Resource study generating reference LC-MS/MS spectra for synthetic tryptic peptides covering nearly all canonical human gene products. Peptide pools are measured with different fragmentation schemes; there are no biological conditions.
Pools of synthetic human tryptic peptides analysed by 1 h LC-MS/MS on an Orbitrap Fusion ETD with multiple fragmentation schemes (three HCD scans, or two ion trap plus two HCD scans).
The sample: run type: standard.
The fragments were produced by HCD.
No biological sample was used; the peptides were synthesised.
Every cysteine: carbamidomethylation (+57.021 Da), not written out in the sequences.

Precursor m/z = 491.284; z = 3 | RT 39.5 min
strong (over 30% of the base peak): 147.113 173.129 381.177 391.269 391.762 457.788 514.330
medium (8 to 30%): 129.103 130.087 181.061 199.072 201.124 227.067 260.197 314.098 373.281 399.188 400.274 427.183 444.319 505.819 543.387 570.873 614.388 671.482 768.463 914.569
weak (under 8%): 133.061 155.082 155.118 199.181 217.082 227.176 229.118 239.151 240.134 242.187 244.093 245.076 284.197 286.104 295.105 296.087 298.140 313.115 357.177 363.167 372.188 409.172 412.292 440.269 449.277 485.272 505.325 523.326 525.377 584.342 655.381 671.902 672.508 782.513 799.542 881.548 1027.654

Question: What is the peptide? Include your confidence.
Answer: EDSILDQKVALLK
Posterior probability: 99%

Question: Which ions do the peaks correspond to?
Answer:
147.11  y1
260.20  y2
373.28  y3
444.32  y4
543.39  y5
671.48  y6
799.54  y7
400.27  y7²⁺
914.57  y8
457.79  y8²⁺
1027.65  y9
514.33  y9²⁺
570.87  y10²⁺
614.39  y11²⁺
671.90  y12²⁺
245.08  b2
129.10  y1-H2O
130.09  y1-NH3
242.19  y2-H2O
782.51  y7-NH3
391.76  y7-NH3²⁺
449.28  y8-NH3²⁺
505.33  y9-H2O²⁺
505.82  y9-NH3²⁺
227.07  b2-H2O
314.10  b3-H2O
427.18  b4-H2O
217.08  a2
173.13  internal-SI-CO
199.18  internal-IL-CO
201.12  internal-SI
227.18  internal-IL
229.12  internal-LD
244.09  internal-DQ
284.20  internal-VAL
357.18  internal-LDQ
372.19  internal-DQK
412.29  internal-KVAL
485.27  internal-LDQK

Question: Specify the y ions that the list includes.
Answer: y1, y2, y3, y4, y5, y6, y7, y8, y9, y10, y11 and y12.

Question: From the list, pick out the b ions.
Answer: b2.

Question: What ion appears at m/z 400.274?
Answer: m/z 400.274 is identified as y7²⁺, representing the last 7 residues (QKVALLK), charge 2+.